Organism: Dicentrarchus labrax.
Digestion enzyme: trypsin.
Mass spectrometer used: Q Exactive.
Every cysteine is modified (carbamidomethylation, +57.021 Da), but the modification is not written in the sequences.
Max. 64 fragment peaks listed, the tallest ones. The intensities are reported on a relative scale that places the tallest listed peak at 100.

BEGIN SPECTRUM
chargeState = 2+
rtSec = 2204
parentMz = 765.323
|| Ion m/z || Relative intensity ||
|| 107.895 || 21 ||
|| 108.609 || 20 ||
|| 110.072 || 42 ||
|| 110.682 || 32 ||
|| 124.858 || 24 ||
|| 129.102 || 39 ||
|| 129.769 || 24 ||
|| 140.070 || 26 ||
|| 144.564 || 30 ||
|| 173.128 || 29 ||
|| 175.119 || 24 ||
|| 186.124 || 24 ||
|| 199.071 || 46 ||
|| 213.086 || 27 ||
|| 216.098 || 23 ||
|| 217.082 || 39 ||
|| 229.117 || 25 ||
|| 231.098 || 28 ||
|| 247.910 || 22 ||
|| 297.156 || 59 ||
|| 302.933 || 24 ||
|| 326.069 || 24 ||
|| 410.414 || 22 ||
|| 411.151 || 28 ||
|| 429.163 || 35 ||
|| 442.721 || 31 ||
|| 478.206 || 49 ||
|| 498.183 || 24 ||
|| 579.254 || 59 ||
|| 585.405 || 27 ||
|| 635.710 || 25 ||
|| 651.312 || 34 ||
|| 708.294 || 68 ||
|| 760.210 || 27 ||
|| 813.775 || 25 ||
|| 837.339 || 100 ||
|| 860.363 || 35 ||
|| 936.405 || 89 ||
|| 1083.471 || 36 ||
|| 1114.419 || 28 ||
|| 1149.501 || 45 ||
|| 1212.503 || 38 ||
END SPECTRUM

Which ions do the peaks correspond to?
837.339 = y7, 936.405 = y8, 708.294 = y6, 579.254 = y5, 478.206 = y4, 129.102 = y1-H2O, 1212.503 = y10, 1083.471 = y9, 429.163 = b4-H2O, 231.098 = b2, 213.086 = b2-H2O

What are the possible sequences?
ETSEFVEETCGNK (high)

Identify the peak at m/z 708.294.
The signal at m/z 708.294 is annotated y6: the last 6 residues (ETCGNK), charge 1+.

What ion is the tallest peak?
That's y7 at m/z 837.339, in other words the last 7 residues (EETCGNK), charge 1+.

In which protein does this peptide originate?
Mitofusin 1 (LOC127349856, A0A8C4IWK6), residues 46 to 58.

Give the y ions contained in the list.
y4, y5, y6, y7, y8, y9 and y10.